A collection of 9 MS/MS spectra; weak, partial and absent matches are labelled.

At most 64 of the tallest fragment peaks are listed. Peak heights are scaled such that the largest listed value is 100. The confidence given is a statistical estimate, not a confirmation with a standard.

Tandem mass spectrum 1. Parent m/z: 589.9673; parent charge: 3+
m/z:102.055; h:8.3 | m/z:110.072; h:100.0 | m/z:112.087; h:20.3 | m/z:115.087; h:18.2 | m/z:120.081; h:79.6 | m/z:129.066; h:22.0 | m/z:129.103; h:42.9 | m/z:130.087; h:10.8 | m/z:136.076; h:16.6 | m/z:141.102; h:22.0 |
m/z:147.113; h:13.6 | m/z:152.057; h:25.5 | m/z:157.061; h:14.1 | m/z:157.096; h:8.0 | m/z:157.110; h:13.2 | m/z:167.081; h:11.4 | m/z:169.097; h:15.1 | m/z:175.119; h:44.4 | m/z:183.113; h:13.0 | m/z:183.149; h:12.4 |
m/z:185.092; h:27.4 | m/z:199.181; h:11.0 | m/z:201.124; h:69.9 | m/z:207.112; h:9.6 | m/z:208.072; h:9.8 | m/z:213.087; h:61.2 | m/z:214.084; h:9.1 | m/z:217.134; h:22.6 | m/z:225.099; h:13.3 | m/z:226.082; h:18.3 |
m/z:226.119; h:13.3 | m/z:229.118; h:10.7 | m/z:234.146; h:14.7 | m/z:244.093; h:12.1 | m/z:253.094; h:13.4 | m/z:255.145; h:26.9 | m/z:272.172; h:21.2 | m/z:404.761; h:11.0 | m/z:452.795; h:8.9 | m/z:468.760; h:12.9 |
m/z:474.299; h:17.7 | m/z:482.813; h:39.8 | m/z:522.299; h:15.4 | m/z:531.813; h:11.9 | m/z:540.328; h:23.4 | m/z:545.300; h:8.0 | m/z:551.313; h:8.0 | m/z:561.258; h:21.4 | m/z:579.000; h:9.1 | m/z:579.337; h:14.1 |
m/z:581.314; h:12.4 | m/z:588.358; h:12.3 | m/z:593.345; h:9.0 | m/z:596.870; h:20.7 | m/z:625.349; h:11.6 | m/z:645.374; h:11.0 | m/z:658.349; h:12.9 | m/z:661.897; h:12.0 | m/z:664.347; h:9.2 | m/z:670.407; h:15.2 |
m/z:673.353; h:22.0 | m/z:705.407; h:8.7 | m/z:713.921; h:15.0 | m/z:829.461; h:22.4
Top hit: SS[Phospho]SSFIDIGRPIRPR
Conf.: 45%
Could also be: S[Phospho]SSSFIDIGRPIRPR (30%); SSS[Phospho]SFIDIGRPIRPR (15%)
The peaks do not settle the modification site.
Observed mass: 1766.880 Da
Fragment annotation, assuming the first: 112.087 = Imm-R-NH3; 120.081 = Imm-F; 157.061 = b2-H3PO4; 157.110 = y1-H2O; 175.119 = y1; 244.093 = b3-H3PO4; 255.145 = y2-NH3; 272.172 = y2; 474.299 = y8-NH3++; 482.813 = y8++; 531.813 = y9-NH3++; 540.328 = y9++; 588.358 = y10-NH3++; 596.870 = y10++; 661.897 = y11-NH3++; 670.407 = y11++; 705.407 = y12-NH3++; 713.921 = y12++

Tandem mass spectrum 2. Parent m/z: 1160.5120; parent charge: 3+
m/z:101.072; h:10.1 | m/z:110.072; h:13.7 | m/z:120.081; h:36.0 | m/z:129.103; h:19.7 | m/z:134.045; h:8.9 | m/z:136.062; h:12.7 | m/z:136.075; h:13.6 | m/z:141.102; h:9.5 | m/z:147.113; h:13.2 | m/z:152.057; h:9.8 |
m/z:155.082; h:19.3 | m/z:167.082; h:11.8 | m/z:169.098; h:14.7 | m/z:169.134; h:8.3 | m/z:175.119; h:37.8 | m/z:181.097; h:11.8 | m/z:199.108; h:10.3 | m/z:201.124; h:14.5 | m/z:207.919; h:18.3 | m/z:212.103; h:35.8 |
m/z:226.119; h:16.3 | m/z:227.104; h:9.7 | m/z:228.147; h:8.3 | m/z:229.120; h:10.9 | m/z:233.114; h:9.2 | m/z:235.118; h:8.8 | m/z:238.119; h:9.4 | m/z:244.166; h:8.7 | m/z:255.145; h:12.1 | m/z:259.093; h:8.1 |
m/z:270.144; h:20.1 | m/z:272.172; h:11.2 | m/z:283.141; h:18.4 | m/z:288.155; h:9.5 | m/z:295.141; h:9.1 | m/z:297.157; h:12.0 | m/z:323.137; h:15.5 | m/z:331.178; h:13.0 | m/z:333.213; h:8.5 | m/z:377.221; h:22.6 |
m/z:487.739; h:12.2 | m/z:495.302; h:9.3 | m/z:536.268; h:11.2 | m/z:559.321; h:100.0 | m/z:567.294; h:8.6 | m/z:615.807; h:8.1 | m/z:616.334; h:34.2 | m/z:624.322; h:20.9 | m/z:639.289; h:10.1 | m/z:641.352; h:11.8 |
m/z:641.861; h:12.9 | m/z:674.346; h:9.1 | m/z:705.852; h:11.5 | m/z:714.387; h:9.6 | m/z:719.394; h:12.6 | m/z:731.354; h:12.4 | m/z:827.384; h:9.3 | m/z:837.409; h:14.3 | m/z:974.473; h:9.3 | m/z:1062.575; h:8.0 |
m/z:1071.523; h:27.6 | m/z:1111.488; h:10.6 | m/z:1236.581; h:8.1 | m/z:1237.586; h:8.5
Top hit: no peptide assigned
Observed mass: 3478.514 Da

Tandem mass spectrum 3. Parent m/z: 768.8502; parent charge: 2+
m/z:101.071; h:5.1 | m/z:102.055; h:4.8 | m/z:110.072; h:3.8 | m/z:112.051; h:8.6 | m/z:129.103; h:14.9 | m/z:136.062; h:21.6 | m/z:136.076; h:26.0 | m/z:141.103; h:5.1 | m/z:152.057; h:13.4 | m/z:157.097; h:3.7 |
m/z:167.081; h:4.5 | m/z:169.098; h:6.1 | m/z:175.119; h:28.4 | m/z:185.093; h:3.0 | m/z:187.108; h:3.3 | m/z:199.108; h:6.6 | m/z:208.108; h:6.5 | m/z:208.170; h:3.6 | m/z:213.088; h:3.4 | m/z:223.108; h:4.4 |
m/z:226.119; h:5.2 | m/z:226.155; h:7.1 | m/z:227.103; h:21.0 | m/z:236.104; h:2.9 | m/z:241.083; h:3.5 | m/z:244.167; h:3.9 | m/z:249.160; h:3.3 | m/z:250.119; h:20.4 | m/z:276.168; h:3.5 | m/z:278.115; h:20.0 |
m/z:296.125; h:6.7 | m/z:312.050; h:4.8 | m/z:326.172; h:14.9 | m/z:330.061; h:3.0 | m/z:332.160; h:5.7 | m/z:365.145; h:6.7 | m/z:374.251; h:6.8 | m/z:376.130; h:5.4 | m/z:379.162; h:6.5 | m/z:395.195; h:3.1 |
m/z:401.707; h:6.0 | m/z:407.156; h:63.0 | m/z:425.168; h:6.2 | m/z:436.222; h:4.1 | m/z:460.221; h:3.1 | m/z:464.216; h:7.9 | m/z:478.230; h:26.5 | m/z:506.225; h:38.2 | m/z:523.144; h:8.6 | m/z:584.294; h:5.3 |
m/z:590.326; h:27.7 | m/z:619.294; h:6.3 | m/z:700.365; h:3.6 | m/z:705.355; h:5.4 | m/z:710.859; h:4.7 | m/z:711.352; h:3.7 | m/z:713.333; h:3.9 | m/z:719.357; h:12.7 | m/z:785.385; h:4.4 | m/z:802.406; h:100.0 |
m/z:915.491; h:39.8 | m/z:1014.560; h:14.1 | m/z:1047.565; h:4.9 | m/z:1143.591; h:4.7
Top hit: [Acetyl]-SS[Phospho]PEVLPDSEAKR
Conf.: 55%
Could also be: [Acetyl]-S[Phospho]SPEVLPDSEAKR (45%)
The peaks do not settle the modification site.
Observed mass: 1535.686 Da
Fragment annotation, assuming the first: 102.055 = a1; 175.119 = y1; 296.125 = b3-H3PO4; 326.172 = int. PEV; 374.251 = y3; 401.707 = y7++; 425.168 = b4-H3PO4; 523.144 = b4; 590.326 = y5; 705.355 = y6; 785.385 = y7-NH3; 802.406 = y7; 915.491 = y8; 1014.560 = y9; 1143.591 = y10

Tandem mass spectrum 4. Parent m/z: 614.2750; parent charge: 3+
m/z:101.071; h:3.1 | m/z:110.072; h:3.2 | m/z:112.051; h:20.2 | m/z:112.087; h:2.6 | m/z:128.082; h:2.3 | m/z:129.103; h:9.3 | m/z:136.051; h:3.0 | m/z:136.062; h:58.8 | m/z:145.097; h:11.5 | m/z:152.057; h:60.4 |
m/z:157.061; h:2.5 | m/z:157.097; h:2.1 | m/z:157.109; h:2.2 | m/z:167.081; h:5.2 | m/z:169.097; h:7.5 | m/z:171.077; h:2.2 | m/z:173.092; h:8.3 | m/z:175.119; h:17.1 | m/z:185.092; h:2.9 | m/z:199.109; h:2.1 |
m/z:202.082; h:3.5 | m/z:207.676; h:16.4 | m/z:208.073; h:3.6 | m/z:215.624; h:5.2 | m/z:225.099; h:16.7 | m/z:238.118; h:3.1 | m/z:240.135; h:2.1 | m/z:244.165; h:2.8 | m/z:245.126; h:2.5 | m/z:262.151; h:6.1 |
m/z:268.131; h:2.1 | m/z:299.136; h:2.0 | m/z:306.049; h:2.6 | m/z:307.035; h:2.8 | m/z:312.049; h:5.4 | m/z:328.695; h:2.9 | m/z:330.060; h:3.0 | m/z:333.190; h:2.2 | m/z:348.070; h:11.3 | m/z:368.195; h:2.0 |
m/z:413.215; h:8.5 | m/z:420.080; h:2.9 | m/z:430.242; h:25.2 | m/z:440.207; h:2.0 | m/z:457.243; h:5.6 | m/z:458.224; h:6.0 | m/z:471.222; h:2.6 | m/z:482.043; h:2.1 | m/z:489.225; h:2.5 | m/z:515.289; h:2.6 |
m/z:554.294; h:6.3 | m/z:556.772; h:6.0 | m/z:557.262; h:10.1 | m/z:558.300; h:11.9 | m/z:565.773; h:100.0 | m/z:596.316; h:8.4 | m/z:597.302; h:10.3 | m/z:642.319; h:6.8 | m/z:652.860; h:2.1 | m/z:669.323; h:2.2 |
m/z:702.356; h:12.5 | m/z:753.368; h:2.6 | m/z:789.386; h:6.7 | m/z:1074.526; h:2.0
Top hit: TASQTPT[Phospho]PSTSSGGAPASR
Conf.: 60%
Could also be: TASQT[Phospho]PTPSTSSGGAPASR (30%); TAS[Phospho]QTPTPSTSSGGAPASR (5%)
The peaks do not settle the modification site.
Observed mass: 1839.803 Da
Fragment annotation, assuming the first: 101.071 = Imm-Q; 112.087 = Imm-R-NH3; 145.097 = a2; 157.109 = y1-H2O; 173.092 = b2; 175.119 = y1; 202.082 = int. SGG; 215.624 = y4++; 240.135 = int. APA; 245.126 = y2-NH3; 262.151 = y2; 333.190 = y3; 413.215 = y4-NH3; 430.242 = y4; 471.222 = b5-H2O; 558.300 = y6; 669.323 = b7-H3PO4; 702.356 = y8; 789.386 = y9; 1074.526 = y12

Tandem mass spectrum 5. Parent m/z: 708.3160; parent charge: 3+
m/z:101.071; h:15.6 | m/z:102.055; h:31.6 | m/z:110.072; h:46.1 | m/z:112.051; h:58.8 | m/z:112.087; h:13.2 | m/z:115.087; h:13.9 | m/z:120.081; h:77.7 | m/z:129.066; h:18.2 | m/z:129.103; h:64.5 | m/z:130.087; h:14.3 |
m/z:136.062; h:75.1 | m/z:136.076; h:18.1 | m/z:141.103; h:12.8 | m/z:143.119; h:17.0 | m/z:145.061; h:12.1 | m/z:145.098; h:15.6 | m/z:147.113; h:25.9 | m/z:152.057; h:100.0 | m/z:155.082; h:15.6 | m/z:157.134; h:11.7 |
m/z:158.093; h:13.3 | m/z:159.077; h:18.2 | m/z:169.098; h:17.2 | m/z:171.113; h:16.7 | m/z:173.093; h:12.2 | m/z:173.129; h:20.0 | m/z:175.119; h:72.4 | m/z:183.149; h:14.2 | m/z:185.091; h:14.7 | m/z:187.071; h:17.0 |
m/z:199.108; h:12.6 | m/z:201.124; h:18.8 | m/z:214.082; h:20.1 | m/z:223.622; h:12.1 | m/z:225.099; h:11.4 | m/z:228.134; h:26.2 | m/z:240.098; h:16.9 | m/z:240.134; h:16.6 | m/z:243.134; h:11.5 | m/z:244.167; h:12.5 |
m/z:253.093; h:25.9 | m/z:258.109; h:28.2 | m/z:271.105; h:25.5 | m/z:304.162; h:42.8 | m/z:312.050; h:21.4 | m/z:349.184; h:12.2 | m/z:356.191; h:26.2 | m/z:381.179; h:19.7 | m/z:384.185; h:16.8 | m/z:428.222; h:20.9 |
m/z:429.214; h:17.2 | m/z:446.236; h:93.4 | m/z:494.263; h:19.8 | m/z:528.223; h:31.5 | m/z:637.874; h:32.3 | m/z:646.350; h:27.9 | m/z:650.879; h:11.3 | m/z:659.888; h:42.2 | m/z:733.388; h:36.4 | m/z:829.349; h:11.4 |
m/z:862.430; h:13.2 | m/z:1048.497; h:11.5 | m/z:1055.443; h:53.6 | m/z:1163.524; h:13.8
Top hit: SGS[Phospho]GILLDHDDAESSLPSSR
Conf.: 90%
Could also be: S[Phospho]GSGILLDHDDAESSLPSSR (10%)
The peaks do not settle the modification site.
Calculated mass: 2121.9216 Da
Precursor error: +2.2 ppm
Backbone bonds with an ion: 9 of 19
Observed mass: 2121.926 Da
Residues whose order the peaks leave open: S1-G2, S3-H9, D11-A12, S15-L16
Fragment annotation, assuming the first: 102.055 = Imm-E; 110.072 = Imm-H; 112.087 = Imm-R-NH3; 145.061 = b2; 158.093 = y1-NH3; 175.119 = y1; 214.082 = b3-H3PO4; 223.622 = y4++; 271.105 = b4-H3PO4; 349.184 = y3; 384.185 = b5-H3PO4; 428.222 = y4-H2O; 429.214 = y4-NH3; 446.236 = y4; 646.350 = y6; 733.388 = y7; 862.430 = y8; 1048.497 = y10; 1163.524 = y11

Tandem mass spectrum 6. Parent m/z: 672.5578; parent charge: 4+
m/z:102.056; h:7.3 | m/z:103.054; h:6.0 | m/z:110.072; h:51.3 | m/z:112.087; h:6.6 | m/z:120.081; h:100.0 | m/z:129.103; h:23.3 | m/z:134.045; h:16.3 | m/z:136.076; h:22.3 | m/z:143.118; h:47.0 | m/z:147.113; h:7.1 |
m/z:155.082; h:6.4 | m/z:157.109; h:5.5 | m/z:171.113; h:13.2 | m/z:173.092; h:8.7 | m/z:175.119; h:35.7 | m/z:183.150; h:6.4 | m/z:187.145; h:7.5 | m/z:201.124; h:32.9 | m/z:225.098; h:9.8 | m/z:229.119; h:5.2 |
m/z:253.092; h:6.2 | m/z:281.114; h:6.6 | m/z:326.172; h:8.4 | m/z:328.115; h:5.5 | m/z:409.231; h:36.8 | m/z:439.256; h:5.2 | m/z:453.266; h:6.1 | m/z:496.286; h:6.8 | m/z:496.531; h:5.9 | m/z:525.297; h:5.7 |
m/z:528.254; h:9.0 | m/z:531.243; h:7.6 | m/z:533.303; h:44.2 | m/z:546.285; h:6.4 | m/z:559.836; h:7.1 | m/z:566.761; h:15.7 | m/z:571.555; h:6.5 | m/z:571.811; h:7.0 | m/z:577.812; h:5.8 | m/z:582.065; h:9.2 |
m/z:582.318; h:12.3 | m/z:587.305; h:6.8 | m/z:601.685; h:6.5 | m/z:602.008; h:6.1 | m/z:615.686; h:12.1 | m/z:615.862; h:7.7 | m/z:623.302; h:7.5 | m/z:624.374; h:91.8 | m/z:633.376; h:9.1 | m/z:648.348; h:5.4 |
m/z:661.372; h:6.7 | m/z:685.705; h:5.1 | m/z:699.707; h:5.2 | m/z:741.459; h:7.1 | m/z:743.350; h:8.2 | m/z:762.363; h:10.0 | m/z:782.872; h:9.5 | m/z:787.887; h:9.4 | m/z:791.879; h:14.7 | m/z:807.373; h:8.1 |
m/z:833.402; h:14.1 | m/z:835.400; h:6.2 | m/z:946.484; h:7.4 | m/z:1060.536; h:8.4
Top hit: GLGSS[Phospho]HGQTLSPGGSSHNLAESHPHR
Conf.: 25%
Could also be: GLGS[Phospho]SHGQTLSPGGSSHNLAESHPHR (25%); GLGSSHGQTLS[Phospho]PGGSSHNLAESHPHR (25%); GLGSSHGQT[Phospho]LSPGGSSHNLAESHPHR (15%)
The peaks do not settle the modification site.
Observed mass: 2686.202 Da
Fragment annotation, assuming the first: 102.056 = Imm-E; 110.072 = Imm-H; 112.087 = Imm-R-NH3; 143.118 = a2; 157.109 = y1-H2O; 171.113 = b2; 175.119 = y1; 409.231 = y3; 528.254 = y15+++; 546.285 = y4; 743.350 = y14++; 762.363 = y6; 782.872 = y15-H2O++; 791.879 = y15++; 807.373 = b9-H3PO4; 833.402 = y7; 835.400 = y16++; 946.484 = y8; 1060.536 = y9

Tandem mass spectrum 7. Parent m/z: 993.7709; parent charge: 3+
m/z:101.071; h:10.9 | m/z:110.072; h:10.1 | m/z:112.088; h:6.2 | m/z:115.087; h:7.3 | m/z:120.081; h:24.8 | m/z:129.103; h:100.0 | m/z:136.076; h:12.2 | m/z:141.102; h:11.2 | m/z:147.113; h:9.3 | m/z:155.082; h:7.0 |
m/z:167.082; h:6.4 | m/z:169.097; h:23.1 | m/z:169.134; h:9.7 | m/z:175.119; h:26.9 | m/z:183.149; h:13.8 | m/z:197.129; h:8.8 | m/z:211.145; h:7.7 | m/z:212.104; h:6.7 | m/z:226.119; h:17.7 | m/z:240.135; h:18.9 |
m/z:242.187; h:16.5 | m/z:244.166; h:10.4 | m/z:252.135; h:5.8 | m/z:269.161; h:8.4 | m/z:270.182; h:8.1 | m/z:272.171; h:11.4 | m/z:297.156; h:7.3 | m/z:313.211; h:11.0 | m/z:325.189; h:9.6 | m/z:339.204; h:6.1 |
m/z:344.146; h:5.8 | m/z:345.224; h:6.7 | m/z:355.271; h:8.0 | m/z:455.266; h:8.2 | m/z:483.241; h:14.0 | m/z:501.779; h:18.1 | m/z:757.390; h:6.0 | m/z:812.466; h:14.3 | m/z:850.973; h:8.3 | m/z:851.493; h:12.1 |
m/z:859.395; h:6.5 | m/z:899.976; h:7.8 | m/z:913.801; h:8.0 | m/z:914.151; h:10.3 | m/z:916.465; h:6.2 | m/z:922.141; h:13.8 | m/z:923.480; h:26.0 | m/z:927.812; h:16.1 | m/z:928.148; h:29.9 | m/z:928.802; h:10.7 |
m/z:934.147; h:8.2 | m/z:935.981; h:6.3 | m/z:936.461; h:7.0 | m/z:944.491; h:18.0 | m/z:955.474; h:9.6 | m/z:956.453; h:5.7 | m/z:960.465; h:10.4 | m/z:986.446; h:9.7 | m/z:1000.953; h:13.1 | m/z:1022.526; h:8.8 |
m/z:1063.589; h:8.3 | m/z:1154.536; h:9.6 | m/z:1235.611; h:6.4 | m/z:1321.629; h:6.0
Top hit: LKIDDVVPADGDRS[Phospho]PS[Phospho]PAPQYDNHGR
Conf.: 60%
Observed mass: 2978.291 Da
Fragment annotation: 101.071 = Imm-Q; 110.072 = Imm-H; 112.088 = Imm-R-NH3; 136.076 = Imm-Y; 169.134 = b3-H2O++; 175.119 = y1; 242.187 = b2; 355.271 = b3; 483.241 = y4; 986.446 = y8; 1154.536 = y10

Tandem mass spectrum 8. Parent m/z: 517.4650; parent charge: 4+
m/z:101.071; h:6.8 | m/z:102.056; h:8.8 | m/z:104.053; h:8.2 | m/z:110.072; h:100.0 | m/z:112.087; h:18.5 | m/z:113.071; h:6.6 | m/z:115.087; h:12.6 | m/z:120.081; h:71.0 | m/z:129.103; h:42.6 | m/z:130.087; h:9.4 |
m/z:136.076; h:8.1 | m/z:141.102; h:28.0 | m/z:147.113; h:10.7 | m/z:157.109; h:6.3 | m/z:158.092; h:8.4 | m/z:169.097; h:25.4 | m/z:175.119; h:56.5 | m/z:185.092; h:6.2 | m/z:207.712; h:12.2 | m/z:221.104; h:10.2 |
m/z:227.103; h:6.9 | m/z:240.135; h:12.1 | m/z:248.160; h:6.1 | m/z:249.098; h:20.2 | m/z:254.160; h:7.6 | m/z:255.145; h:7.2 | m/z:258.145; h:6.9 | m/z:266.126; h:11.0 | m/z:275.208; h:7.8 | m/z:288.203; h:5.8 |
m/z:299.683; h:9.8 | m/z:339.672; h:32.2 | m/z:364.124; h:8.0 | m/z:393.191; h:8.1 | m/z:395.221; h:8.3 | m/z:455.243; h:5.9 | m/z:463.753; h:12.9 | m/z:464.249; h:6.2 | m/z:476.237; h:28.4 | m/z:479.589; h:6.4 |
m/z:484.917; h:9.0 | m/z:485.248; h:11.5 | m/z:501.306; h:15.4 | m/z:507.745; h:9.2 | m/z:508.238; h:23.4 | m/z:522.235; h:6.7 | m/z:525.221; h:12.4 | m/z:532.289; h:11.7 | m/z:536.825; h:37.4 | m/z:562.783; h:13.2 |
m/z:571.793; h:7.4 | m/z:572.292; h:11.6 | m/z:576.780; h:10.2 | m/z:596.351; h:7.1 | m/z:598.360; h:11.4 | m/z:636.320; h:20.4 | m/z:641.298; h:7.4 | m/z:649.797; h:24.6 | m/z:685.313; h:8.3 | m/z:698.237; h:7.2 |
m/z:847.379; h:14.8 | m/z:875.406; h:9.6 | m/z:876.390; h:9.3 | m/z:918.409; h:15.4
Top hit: HQDSDDFS[Phospho]EHTRPYPR
Conf.: 90%
Calculated mass: 2065.8279 Da
Precursor error: +1.4 ppm
Backbone bonds with an ion: 6 of 15
Observed mass: 2065.831 Da
Residues whose order the peaks leave open: H1-Q2, D3-D6, F7-E9, T11-R12, P13-P15
Fragment annotation: 101.071 = Imm-Q; 102.056 = Imm-E; 110.072 = Imm-H; 112.087 = Imm-R-NH3; 120.081 = Imm-F; 136.076 = Imm-Y; 157.109 = y1-H2O; 158.092 = y1-NH3; 175.119 = y1; 249.098 = b2-NH3; 254.160 = y2-H2O; 255.145 = y2-NH3; 266.126 = b2; 364.124 = b3-NH3; 395.221 = y6++; 455.243 = y7-NH3++; 463.753 = y7++; 532.289 = y4; 562.783 = y9-H3PO4++; 636.320 = y10-H3PO4++; 685.313 = y10++; 698.237 = b6

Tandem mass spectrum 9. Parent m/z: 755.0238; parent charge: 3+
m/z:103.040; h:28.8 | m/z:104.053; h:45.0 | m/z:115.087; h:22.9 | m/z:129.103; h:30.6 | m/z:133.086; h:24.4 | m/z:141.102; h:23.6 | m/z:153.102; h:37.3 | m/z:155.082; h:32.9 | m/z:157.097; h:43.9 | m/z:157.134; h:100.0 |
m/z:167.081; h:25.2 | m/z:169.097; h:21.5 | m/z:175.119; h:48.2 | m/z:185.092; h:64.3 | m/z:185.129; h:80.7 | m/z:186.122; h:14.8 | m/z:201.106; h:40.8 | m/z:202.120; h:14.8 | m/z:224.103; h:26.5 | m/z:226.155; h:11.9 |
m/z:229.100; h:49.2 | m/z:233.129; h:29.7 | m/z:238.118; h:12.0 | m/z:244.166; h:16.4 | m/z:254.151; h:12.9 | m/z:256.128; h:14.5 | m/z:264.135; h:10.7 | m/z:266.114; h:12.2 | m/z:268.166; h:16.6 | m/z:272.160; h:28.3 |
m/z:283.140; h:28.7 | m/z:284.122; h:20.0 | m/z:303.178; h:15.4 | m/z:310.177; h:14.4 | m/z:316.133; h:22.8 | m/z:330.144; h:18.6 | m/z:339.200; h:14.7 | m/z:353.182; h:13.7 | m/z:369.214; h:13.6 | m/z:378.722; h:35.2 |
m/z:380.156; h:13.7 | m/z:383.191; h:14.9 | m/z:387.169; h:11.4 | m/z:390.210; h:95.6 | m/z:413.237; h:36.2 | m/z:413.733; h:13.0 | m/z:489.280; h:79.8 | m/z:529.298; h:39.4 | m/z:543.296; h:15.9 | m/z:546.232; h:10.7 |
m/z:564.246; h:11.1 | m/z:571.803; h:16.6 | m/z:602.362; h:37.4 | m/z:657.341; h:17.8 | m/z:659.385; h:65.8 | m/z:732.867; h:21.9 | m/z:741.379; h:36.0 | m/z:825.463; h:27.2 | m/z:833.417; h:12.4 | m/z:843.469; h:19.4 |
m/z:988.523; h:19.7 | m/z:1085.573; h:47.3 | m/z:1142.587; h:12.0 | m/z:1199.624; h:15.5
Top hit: AISPMPSPANGGPYS[Phospho]PGLVSQR
Conf.: 99%
Calculated mass: 2262.0504 Da
Precursor error: -0.4 ppm
Backbone bonds with an ion: 10 of 21
Observed mass: 2262.050 Da
Residues whose order the peaks leave open: A1-I2, M5-S15
Fragment annotation: 104.053 = Imm-M; 141.102 = int. PA-CO; 155.082 = int. GP; 157.097 = int. SP-CO; 157.134 = a2; 167.081 = int. SP-H2O; 169.097 = int. PA; 175.119 = y1; 185.092 = int. SP; 185.129 = b2; 201.106 = int. PM-CO; 229.100 = int. PM; 238.118 = int. SPA-H2O; 244.166 = a3; 254.151 = b3-H2O; 256.128 = int. SPA; 268.166 = int. PGL; 272.160 = b3; 283.140 = int. PAN; 303.178 = y2; 316.133 = int. SPM; 353.182 = int. PSPA; 369.214 = b4; 378.722 = y7++; 390.210 = y3; 413.237 = y8-H3PO4++; 489.280 = y4; 543.296 = y10-H3PO4++; 571.803 = y11-H3PO4++; 602.362 = y5; 657.341 = y13-H3PO4++; 659.385 = y6; 741.379 = y15-H3PO4++; 825.463 = y8-H3PO4; 833.417 = y17-H3PO4++; 988.523 = y9-H3PO4; 1085.573 = y10-H3PO4; 1142.587 = y11-H3PO4; 1199.624 = y12-H3PO4

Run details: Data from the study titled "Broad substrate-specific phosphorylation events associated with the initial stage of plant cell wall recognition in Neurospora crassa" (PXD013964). The biological material was derived from Neurospora crassa. Peptides were generated by digestion with trypsin. Instrument used: Q Exactive.